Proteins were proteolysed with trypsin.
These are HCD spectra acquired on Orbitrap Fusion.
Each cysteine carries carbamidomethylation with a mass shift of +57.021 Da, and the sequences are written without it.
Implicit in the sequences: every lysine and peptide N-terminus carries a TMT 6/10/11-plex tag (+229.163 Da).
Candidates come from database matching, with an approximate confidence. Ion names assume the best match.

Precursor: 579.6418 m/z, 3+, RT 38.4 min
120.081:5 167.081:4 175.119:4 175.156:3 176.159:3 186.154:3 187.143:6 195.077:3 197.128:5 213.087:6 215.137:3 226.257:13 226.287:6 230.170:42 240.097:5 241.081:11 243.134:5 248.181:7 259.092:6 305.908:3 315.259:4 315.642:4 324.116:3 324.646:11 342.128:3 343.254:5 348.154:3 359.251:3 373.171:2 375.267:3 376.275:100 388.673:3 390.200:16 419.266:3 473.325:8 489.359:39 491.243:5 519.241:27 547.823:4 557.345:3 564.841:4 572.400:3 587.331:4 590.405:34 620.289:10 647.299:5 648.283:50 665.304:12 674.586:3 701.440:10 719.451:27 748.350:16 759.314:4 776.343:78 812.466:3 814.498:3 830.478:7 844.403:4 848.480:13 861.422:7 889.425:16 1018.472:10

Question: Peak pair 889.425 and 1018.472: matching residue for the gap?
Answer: The observed gap, 129.047, agrees with the residue mass of glutamate (E), 129.043.

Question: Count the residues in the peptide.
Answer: It contains 10 residues.

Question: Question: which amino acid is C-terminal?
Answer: The residue is lysine (K).

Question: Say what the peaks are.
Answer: y1 +K at 376.28 | y2 +I at 489.36 | y3 +T at 590.41 | y4 +E at 719.45 | b1 +C at 390.20 | b2 +E at 519.24 | b3 +E at 648.28 | b4 +Q at 776.34 | b5 +L at 889.43 | b6 +E at 1018.47 | y1-NH3 at 359.25 | y3-H2O at 572.40 | y4-H2O at 701.44 | y5-H2O at 830.48 | b4-NH3 at 759.31 | a2 at 491.24 | a3 at 620.29 | a4 at 748.35 | int. TI-CO at 187.14 | int. TI-H2O at 197.13 | int. TI at 215.14 | int. EE-H2O at 241.08 | int. LE at 243.13 | int. EE at 259.09 | intact tag at 230.17

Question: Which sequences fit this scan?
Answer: CEEQLEETIK 99%